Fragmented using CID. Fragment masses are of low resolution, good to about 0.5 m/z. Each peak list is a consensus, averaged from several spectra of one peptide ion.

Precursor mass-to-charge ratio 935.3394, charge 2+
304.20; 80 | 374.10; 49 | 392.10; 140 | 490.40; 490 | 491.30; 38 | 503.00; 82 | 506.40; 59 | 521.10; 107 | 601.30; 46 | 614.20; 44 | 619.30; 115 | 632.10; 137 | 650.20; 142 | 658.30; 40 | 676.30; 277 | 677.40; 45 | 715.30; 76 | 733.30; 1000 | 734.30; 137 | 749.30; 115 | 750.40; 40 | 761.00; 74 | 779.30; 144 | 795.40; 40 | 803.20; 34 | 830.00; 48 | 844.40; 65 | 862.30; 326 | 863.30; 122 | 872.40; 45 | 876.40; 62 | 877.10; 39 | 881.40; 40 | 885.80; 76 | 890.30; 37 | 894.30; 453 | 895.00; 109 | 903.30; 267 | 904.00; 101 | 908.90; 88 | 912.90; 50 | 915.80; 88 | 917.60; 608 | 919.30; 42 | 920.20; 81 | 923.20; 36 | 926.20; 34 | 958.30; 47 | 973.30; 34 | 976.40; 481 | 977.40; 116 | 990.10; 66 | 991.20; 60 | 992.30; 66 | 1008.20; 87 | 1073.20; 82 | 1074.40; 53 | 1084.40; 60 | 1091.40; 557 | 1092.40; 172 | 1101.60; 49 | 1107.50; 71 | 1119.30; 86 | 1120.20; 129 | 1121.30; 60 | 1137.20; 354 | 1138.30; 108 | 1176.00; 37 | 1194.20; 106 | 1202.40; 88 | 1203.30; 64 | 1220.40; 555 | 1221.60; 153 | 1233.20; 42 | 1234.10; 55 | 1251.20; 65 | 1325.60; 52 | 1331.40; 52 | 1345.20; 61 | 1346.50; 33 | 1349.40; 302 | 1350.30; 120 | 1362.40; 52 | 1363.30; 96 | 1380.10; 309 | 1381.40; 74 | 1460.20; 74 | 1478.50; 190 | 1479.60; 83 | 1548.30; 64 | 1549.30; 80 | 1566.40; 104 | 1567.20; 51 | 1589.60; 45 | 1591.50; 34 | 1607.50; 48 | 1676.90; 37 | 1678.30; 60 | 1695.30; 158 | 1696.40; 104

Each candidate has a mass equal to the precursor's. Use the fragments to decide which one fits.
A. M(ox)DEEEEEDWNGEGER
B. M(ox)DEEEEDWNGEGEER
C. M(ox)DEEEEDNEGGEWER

C. Compare the matched b and y ions: 15 for A, 21 for B and 24 for C.

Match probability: 0.99
Identified fragments:
* 733.30 = y6
* 1091.40 = y9
* 1220.40 = y10
* 490.40 = y3
* 976.40 = y8
* 894.30 = b7
* 1137.20 = b9
* 862.30 = y7
* 1349.40 = y11
* 676.30 = y5
* 1478.50 = y12
* 1092.40 = y9 iso1
* 1221.60 = y10 iso1
* 779.30 = b6
* 650.20 = b5
* 392.10 = b3
* 632.10 = b5-18
* 734.30 = y6 iso1
* 1120.20 = b9-17
* 863.30 = y7 iso1
* 1350.30 = y11 iso1
* 977.40 = y8 iso1
* 619.30 = y4
* 1138.30 = b9 iso1
* 521.10 = b4
* 1194.20 = b10
* 1566.40 = b13
* 1363.30 = b12-17
* 1202.40 = y10-18
* 1008.20 = b8
* 1119.30 = b9-18
* 1479.60 = y12 iso1
* 503.00 = b4-18
* 304.20 = y2
* 715.30 = y6-18
* 844.40 = y7-18
* 1203.30 = y10-18 iso1
* 1121.30 = b9-17 iso1
* 1362.40 = b12-18
* 1331.40 = y11-18
* 374.10 = b3-18
* 1607.50 = y13
* 958.30 = y8-18
* 601.30 = y4-18
* 1589.60 = y13-18
* 677.40 = y5 iso1
* 658.30 = y5-18
* 491.30 = y3 iso1